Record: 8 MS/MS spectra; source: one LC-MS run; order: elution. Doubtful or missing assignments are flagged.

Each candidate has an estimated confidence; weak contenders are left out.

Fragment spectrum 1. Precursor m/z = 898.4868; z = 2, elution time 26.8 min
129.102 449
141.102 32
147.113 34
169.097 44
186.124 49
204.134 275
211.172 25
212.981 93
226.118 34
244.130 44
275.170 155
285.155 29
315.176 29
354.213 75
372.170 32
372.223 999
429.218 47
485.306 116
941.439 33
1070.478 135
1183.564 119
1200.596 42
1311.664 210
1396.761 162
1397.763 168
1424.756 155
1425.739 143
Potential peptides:
1. TGRNPQTGEEIKIPAGK	99%
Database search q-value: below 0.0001
Stretches of unproven order: T1-R3, P5-E9
Peak labels:
372.223 y4
129.102 y1-H2O
204.134 y2
1311.664 b12
275.170 y3
1424.756 b13
1070.478 b10
1183.564 b11
485.306 y5
354.213 y4-H2O
186.124 y2-H2O
429.218 b4
169.097 PA internal
147.113 y1
226.118 PQ internal
941.439 b9
141.102 PA-CO internal
315.176 b3

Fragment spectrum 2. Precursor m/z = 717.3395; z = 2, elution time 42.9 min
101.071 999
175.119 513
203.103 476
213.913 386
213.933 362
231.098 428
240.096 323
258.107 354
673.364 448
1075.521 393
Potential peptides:
1. TEQEC[+57.0215]LGELQAR	90%
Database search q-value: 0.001
Stretches of unproven order: T1-E2, E4-L6, G7-A11
Peak labels:
101.071 imm. Q
175.119 y1
203.103 a2
673.364 y6
231.098 b2
1075.521 y9
258.107 EQ internal
240.096 EQ-H2O internal

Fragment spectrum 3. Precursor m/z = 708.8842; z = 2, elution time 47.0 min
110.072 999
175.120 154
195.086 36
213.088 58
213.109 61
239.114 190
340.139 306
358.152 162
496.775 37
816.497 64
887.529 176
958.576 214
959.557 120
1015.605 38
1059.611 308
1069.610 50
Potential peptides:
1. GYHTAASTLNLIR	45%
2. GYHTAASTINLIR	45%
Peak labels, taking the likeliest candidate:
110.072 imm. H
1059.611 y10
340.139 b3-H2O
958.576 y9
239.114 HT internal
887.529 y8
358.152 b3
175.120 y1
816.497 y7

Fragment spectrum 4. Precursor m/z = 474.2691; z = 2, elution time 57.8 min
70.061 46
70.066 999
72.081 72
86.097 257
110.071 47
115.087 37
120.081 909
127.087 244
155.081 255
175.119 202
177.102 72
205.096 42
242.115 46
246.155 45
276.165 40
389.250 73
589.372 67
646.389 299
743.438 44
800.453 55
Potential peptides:
1. FGPGSLITR	99%
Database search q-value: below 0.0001
Stretches of unproven order: S5-L6
Peak labels:
70.066 imm. P
120.081 imm. F
646.389 y6
86.097 imm. L/I
155.081 GP internal
127.087 GP-CO internal
175.119 y1
389.250 y3
177.102 a2
589.372 y5
800.453 y8
242.115 PGS internal
743.438 y7
205.096 b2
276.165 y2

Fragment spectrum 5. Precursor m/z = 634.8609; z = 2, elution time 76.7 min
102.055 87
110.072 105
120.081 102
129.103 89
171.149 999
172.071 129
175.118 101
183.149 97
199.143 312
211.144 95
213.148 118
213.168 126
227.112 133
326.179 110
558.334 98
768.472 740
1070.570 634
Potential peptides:
1. VVGGGMPLAALAGR	90%
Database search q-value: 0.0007
Stretches of unproven order: G3-M6, P7-L8, A9-G13
Peak labels:
171.149 a2
768.472 y8
1070.570 y12
199.143 b2
172.071 GGG internal
175.118 y1
558.334 y6
183.149 PL-CO internal
211.144 PL internal

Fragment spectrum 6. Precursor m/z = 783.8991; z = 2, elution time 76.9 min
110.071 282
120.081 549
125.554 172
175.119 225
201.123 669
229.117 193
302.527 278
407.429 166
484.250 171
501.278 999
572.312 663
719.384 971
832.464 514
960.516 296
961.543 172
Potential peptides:
1. VESSGFQLFAPQTR	99%
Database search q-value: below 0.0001
Stretches of unproven order: V1-E2, S3-F6, P11-T13
Peak labels:
501.278 y4
719.384 y6
201.123 a2
572.312 y5
120.081 imm. F
832.464 y7
960.516 y8
175.119 y1
229.117 b2
484.250 y4-NH3

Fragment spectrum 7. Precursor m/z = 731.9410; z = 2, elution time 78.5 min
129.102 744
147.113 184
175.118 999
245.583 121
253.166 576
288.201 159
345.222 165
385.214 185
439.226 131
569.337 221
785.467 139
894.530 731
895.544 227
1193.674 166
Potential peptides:
1. IRDALPPLLEAVR	90%
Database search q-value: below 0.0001
Stretches of unproven order: I1-R2, A4-L5, P6-E10, A11-V12
Peak labels:
175.118 y1
894.530 y8
253.166 b2-NH3
569.337 b5
385.214 b3
1193.674 y11
345.222 y3
439.226 b4-NH3

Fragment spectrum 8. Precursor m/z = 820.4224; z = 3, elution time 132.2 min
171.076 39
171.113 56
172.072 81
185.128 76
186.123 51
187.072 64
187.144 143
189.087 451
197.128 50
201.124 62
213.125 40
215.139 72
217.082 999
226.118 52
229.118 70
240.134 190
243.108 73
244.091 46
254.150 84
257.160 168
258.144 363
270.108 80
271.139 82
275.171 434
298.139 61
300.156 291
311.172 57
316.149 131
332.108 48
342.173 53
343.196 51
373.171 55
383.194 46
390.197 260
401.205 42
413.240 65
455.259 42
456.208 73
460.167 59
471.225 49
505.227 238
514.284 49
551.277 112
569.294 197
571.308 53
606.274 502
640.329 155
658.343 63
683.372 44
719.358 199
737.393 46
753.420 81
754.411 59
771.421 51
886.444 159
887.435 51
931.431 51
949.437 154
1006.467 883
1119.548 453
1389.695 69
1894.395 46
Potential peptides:
1. SEVGTLALDLAGNVIGETLTDDQK	99%
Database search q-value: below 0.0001
Stretches of unproven order: S1-E2, T5-A7, L10-A11, G12-V14, E17-T18, Q23-K24
Peak labels:
217.082 b2
1006.467 y9
606.274 y5
1119.548 y10
189.087 a2
275.171 y2
258.144 y2-NH3
300.156 ALD internal
390.197 y3
505.227 y4
719.358 y6
569.294 b6-H2O
257.160 y2-H2O
886.444 b9
640.329 b7-H2O
949.437 y8
187.144 TL-CO internal
316.149 b3
551.277 y10-H2O++
271.139 GNV internal
753.420 b8-H2O
172.072 GN internal
185.128 LA internal
456.208 b5-H2O
243.108 AGN internal
215.139 TL internal
229.118 EV internal
1389.695 y13
413.240 LALD internal
187.072 GE internal
658.343 b7
201.124 EV-CO internal
298.139 b3-H2O
460.167 TDDQ internal
171.113 IG internal
373.171 b4
771.421 b8
931.431 y8-H2O
343.196 GTLA internal
197.128 TL-H2O internal
332.108 TDD internal
244.091 DQ internal
401.205 IGET internal

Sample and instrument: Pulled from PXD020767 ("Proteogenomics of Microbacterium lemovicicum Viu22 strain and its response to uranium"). Source species: Microbacterium sp. LEw-1055. Sample details: strain: Viu22. Digestion enzyme: trypsin. Recorded on Q Exactive HF.